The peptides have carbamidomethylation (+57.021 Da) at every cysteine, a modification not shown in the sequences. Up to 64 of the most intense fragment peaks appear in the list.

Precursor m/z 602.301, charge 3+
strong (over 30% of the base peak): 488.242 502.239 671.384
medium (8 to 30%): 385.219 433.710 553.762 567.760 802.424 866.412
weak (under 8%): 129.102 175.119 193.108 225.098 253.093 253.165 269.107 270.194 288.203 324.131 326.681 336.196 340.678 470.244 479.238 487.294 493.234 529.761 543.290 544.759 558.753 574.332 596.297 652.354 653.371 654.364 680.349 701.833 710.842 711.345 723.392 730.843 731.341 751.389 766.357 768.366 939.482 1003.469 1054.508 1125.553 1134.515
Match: LRN[+0.9840]GTHADHMPSAAAVR
Confidence: high
Also possible: n/a
Chemical formula: C74H121N27O24S
Calculated monoisotopic mass: 1803.8798 Da
Share of listed intensity explained: 83%
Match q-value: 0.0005
Protein's organism: Photorhabdus laumondii
Order taken from the database: L1-R2, G4-T5
Peak assignments: y1 175.119 | DH-CO internal 225.098 | DH internal 253.093 | b2-NH3 253.165 | HM internal 269.107 | b2 270.194 | HAD internal 324.131 | y7(2+) 336.196 | b6(2+) 340.678 | b3 385.219 | b8(2+) 433.710 | y9(2+) 470.244 | y5 487.294 | b9-H2O(2+) 493.234 | b9(2+) 502.239 | b5 543.290 | b10-H2O(2+) 558.753 | b10(2+) 567.760 | y6 574.332 | p-H2O(3+) 596.297 | a6 652.354 | y7-H2O 653.371 | y7-NH3 654.364 | y7 671.384 | b6 680.349 | y14-H2O(2+) 701.833 | y14(2+) 710.842 | y14(2+) 13C 711.345 | a7 723.392 | b14(2+) 730.843 | b14(2+) 13C 731.341 | b7 751.389 | b15(2+) 766.357 | y8 802.424 | b8 866.412 | y9 939.482 | b9 1003.469 | y10 1054.508 | y11 1125.553 | b10 1134.515

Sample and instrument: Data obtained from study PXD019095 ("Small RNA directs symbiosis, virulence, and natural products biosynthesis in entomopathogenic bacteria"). Sample source (organism): Photorhabdus laumondii. The protease here was trypsin. MS used: Q Exactive.